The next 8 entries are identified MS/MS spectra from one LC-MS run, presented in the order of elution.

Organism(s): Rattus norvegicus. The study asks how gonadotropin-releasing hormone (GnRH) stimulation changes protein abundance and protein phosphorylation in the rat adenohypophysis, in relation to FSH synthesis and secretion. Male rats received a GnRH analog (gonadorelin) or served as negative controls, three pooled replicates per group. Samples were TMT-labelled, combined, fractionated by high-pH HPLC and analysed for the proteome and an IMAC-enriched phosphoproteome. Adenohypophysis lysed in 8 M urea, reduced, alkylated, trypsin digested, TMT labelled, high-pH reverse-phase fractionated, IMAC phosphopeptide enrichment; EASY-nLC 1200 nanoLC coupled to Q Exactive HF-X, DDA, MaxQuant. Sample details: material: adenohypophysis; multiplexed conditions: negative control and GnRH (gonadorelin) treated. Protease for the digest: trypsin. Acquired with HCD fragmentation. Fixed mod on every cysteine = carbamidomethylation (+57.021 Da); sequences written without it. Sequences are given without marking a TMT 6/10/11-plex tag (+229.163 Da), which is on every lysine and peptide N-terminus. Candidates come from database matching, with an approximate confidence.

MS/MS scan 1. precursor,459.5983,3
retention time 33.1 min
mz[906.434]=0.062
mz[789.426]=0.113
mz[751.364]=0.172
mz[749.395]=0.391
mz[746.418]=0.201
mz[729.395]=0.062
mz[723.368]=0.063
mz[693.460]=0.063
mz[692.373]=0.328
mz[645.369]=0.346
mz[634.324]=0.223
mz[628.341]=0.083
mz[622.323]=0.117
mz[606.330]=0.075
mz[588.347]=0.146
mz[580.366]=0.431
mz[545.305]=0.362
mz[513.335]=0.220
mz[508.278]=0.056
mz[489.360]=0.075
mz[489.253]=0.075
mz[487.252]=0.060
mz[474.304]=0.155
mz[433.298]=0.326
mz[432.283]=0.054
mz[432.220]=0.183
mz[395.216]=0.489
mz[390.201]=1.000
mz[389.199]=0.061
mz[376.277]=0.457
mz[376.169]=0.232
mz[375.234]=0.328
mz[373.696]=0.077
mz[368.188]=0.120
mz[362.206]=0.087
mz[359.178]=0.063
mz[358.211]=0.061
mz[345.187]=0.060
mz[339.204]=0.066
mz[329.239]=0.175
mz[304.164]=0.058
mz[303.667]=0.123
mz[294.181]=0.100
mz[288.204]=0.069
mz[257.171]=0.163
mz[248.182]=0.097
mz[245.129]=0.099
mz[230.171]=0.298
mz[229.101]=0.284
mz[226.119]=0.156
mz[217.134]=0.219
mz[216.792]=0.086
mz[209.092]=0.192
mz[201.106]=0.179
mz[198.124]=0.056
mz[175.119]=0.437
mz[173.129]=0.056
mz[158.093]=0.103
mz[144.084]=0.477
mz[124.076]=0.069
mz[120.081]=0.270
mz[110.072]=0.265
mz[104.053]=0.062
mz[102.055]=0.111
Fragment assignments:
mz,ion
102.055,imm E
104.053,imm M
110.072,imm H
120.081,imm F
230.171,whole tag
257.171,y(2)^2+
376.277,y(1)
508.278,b(2)
513.335,y(2)
622.323,b(3)
723.368,a(4)
751.364,b(4)
Best candidate: FMNELHK
Confidence in the match: confident
Modifications: only the fixed ones
Matched intensity: 19%
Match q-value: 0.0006
Protein's organism: Rattus norvegicus
Looks chimeric with: CPFTGNVSIR [z=3] - y(1) 175.119, y(2) 288.204, y(3) 375.234, y(4) 474.304, b(2) 487.252, y(5) 588.347, b(3) 634.324, y(6) 645.369, y(7) 746.418, b(6) 906.434

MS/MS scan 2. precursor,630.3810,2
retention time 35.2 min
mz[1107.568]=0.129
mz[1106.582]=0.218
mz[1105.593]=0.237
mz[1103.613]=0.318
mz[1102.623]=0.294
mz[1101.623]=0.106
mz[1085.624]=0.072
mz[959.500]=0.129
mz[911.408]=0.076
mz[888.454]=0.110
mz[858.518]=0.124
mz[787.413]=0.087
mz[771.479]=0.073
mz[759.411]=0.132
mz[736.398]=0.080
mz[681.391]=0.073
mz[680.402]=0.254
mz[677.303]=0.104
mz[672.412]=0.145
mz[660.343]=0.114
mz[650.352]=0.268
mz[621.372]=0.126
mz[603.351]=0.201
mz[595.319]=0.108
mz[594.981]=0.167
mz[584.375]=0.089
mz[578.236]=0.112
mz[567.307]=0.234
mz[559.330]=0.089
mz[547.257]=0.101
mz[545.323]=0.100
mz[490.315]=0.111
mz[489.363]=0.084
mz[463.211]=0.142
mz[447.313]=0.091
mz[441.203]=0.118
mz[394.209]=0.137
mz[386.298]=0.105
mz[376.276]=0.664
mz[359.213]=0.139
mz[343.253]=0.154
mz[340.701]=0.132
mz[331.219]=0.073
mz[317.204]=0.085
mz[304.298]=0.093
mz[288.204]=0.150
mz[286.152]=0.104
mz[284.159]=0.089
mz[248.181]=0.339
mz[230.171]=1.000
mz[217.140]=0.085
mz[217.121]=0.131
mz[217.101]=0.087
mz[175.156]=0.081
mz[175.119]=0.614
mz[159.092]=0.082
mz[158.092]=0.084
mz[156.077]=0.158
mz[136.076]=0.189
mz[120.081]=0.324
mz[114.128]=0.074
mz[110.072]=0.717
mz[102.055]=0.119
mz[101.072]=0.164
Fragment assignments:
mz,ion
101.072,imm Q
102.055,imm E
158.092,y(1)-NH3
175.119,y(1)
230.171,whole tag
286.152,y(2)-NH3
331.219,a(1)
359.213,b(1)
559.330,b(3)
621.372,p-H2O^2+
672.412,b(4)
771.479,b(5)
858.518,b(6)
Best candidate: ESLLVSVQR
Confidence in the match: probable
Modifications: only the fixed ones
Matched intensity: 26%
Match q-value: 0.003
Protein's organism: Rattus norvegicus

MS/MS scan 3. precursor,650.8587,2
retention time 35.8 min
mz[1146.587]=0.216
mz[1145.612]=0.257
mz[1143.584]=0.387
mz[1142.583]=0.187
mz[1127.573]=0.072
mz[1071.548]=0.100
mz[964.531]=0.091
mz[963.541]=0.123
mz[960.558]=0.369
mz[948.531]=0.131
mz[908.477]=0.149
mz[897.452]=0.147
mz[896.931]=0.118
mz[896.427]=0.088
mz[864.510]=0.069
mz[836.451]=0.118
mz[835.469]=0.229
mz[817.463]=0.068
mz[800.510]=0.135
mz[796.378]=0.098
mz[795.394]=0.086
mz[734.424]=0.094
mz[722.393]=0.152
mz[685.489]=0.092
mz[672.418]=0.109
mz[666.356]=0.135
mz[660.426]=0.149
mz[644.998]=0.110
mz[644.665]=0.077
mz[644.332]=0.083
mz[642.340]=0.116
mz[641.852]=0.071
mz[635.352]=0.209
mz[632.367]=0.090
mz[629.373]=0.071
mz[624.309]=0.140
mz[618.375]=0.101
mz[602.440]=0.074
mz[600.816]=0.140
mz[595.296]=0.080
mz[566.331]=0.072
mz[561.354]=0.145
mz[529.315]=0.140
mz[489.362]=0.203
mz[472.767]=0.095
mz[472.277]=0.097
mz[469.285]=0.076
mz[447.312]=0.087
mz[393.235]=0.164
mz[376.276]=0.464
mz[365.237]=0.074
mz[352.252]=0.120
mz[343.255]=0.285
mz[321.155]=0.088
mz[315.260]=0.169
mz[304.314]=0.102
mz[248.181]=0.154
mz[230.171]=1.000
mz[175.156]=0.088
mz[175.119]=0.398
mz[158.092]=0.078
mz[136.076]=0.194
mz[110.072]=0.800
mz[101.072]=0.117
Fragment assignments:
mz,ion
101.072,imm Q
136.076,imm Y
158.092,y(1)-NH3
175.119,y(1)
230.171,whole tag
321.155,y(2)-NH3
365.237,a(1)
393.235,b(1)
635.352,b(3)
641.852,p-H2O^2+
642.340,p-NH3^2+
666.356,y(5)
722.393,b(4)
795.394,y(6)
817.463,b(5)-H2O
835.469,b(5)
908.477,y(7)
963.541,b(6)
Best candidate: YLESLQYR
Confidence in the match: confident
Modifications: only the fixed ones
Matched intensity: 33%
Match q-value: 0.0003
Protein's organism: Rattus norvegicus

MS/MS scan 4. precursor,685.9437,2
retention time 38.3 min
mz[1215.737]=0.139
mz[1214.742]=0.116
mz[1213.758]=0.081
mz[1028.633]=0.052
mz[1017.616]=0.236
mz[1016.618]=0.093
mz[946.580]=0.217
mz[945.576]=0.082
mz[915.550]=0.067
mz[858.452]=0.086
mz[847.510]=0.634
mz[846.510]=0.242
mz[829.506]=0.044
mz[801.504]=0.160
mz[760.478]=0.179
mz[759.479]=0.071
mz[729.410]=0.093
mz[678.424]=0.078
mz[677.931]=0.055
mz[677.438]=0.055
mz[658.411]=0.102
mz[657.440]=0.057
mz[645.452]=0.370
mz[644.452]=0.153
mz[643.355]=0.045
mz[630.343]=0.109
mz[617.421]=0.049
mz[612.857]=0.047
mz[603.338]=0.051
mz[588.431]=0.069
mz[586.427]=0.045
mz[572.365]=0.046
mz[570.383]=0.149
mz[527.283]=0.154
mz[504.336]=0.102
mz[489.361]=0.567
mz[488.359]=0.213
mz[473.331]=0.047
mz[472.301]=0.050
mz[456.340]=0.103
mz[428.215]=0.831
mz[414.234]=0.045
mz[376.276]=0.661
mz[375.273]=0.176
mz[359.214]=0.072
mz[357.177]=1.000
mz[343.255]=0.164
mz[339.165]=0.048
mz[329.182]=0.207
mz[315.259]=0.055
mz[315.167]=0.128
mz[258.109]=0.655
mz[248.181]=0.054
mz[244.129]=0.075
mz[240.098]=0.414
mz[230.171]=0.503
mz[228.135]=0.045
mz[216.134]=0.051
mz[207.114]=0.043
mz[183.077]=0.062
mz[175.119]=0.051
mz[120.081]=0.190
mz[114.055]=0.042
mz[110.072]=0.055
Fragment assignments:
mz,ion
230.171,whole tag
315.259,a(1)
343.255,b(1)
376.276,y(1)
456.340,b(2)
504.336,y(2)
570.383,b(3)
617.421,y(3)
801.504,y(5)
915.550,y(6)
1028.633,y(7)
Best candidate: LLNPSLQK
Confidence in the match: probable
Modifications: only the fixed ones
Matched intensity: 19%
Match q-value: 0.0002
Protein's organism: Rattus norvegicus

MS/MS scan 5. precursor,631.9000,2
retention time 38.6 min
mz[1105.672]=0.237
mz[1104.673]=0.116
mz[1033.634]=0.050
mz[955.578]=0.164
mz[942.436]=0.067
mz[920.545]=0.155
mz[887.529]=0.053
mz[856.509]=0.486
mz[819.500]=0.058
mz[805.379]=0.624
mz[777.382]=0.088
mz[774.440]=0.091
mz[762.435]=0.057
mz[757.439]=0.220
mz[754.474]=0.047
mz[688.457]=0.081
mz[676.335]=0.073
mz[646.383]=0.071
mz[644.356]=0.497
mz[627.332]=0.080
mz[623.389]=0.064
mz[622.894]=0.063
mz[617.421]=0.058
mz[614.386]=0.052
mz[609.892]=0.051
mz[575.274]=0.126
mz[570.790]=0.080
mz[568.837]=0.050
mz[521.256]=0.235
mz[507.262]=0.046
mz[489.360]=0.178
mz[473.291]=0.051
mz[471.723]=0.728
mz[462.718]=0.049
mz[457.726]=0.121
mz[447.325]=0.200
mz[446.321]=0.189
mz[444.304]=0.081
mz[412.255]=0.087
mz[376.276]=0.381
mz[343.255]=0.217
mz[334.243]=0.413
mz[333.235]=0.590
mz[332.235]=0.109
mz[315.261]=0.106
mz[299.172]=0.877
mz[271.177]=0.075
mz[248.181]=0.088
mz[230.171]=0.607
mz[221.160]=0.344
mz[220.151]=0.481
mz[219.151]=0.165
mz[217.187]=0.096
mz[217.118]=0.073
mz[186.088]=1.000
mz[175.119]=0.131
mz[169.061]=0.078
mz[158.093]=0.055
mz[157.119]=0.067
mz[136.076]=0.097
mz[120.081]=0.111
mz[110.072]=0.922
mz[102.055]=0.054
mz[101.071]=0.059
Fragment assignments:
mz,ion
101.071,imm Q
230.171,whole tag
315.261,a(1)
343.255,b(1)
376.276,y(1)
444.304,b(2)
489.360,y(2)
617.421,y(3)
622.894,p-H2O^2+
623.389,p-NH3^2+
646.383,b(4)
688.457,y(4)
774.440,b(5)
819.500,y(5)
887.529,b(6)
920.545,y(6)
Best candidate: LTMAQLK
Confidence in the match: probable
Modifications: only the fixed ones
Matched intensity: 18%
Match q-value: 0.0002

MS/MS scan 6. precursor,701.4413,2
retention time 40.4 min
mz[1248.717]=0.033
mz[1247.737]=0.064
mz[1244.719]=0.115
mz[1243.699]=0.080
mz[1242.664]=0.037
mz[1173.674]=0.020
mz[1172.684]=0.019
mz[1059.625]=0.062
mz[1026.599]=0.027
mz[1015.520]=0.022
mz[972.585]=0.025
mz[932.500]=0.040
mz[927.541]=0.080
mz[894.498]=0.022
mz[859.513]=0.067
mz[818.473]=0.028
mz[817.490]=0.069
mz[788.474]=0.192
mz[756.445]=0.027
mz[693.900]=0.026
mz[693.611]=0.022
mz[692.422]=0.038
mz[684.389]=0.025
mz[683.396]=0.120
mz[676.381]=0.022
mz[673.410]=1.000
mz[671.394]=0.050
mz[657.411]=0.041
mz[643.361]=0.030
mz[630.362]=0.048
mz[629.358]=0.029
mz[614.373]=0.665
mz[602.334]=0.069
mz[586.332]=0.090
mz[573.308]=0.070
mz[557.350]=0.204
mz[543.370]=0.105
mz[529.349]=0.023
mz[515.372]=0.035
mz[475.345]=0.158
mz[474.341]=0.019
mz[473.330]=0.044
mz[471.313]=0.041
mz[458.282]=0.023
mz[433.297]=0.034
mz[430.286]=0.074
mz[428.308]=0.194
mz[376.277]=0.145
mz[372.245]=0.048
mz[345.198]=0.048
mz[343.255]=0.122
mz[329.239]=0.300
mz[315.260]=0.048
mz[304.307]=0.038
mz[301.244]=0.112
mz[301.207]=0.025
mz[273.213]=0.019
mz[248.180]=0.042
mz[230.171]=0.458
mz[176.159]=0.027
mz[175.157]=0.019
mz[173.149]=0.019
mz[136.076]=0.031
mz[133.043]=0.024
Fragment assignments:
mz,ion
230.171,whole tag
315.260,a(1)
343.255,b(1)
376.277,y(1)
430.286,b(2)
475.345,y(2)
515.372,a(3)
543.370,b(3)
673.410,y(4)-H2O
788.474,y(5)
859.513,y(6)
927.541,b(7)
972.585,y(7)
1026.599,b(8)
1059.625,y(8)
Best candidate: LSLAPTDVK
Confidence in the match: confident
Modifications: only the fixed ones
Matched intensity: 44%
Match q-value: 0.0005

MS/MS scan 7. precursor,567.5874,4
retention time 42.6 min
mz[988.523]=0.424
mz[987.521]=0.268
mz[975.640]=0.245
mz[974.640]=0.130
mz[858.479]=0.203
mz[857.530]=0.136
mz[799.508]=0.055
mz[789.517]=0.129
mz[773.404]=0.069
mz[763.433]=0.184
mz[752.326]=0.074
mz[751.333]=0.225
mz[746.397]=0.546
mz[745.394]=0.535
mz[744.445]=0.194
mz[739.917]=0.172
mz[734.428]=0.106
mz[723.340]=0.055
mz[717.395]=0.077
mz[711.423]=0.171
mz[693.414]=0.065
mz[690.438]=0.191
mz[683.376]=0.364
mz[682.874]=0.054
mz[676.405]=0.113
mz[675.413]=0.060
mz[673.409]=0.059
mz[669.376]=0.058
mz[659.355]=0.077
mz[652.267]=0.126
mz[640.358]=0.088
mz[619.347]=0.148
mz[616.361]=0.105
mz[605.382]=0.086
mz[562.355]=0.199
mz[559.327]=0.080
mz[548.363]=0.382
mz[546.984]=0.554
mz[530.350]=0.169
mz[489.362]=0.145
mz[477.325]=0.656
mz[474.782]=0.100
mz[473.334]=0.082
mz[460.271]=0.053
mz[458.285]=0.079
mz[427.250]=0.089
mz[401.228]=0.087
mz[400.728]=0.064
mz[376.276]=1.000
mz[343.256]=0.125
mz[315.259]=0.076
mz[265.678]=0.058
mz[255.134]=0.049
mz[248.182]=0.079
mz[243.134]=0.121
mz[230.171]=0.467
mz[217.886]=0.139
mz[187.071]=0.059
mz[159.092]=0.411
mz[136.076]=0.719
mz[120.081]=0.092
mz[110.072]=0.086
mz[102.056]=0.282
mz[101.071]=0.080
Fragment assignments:
mz,ion
101.071,imm Q
102.056,imm E
136.076,imm Y
230.171,whole tag
376.276,y(1)
489.362,y(2)
619.347,b(6)^2+
673.409,y(4)-NH3
683.376,b(7)^2+
690.438,y(4)
739.917,b(8)^2+
Best candidate: YKQETEQLVSNLK
Confidence in the match: confident
Modifications: only the fixed ones
Matched intensity: 30%
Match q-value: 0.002
Protein's organism: Rattus norvegicus

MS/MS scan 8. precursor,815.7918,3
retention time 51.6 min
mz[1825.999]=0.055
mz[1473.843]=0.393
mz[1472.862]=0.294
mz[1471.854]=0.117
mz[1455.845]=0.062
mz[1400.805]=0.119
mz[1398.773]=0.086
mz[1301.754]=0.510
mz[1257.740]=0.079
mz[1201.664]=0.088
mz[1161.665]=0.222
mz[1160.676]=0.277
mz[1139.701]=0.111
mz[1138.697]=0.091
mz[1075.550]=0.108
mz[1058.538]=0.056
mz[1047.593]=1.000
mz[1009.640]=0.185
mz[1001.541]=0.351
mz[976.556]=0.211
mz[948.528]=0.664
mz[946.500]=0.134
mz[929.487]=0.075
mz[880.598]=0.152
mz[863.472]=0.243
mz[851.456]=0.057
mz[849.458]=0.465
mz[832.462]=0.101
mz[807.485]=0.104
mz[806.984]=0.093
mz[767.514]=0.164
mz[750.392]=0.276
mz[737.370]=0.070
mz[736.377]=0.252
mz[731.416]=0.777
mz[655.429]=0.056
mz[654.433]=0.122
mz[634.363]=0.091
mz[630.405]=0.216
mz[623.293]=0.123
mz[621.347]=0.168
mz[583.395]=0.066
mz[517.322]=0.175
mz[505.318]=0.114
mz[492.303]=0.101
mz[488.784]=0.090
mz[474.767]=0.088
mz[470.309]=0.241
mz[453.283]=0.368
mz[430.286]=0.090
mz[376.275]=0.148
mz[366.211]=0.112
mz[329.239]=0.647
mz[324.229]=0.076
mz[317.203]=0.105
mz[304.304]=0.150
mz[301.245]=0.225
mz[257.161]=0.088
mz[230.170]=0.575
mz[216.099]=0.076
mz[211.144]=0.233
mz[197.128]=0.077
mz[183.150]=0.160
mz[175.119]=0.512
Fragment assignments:
mz,ion
230.170,whole tag
324.229,int(PII)
366.211,y(4)^2+
376.275,y(1)
505.318,y(2)
623.293,b(3)
634.363,y(3)
731.416,y(4)
736.377,b(4)
832.462,y(5)
849.458,b(5)
929.487,y(6)-NH3
946.500,y(6)
948.528,b(6)
1047.593,b(7)
1075.550,y(7)
1257.740,b(9)
1398.773,y(10)
Best candidate: YDDILVVPIIENTPEEK
Confidence in the match: confident
Modifications: only the fixed ones
Matched intensity: 37%
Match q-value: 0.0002
Protein's organism: Rattus norvegicus